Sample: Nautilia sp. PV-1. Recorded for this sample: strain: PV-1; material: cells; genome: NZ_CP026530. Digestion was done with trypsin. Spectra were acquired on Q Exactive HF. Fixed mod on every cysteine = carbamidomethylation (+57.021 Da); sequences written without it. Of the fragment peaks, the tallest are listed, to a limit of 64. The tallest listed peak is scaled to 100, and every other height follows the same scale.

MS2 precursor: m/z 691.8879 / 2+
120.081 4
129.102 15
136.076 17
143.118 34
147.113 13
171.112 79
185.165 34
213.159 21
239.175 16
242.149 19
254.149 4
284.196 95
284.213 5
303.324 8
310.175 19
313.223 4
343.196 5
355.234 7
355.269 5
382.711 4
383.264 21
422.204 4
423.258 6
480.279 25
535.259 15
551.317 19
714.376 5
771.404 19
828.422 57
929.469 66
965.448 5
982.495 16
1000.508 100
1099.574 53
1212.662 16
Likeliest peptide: AVIVATGGYAGLYK (0.99)
Mods: none
Molecular formula: C65H103N15O18
Backbone bonds with an ion: 12 of 13
Protein match: Succinate dehydrogenase flavoprotein subunit (NAMH_0814, B9L9B0)
Observed mass: 1381.761 Da
Order taken from the database: A1-V2
Peak annotations:
* 129.102 = y1-18
* 136.076 = imm Y
* 143.118 = a2
* 147.113 = y1
* 171.112 = b2
* 185.165 = internal VI-28
* 213.159 = internal VI
* 242.149 = internal AGL
* 284.196 = b3
* 310.175 = y2
* 355.269 = a4
* 383.264 = b4
* 423.258 = y3
* 480.279 = y4
* 551.317 = y5
* 714.376 = y6
* 771.404 = y7
* 828.422 = y8
* 929.469 = y9
* 982.495 = y10-18
* 1000.508 = y10
* 1099.574 = y11
* 1212.662 = y12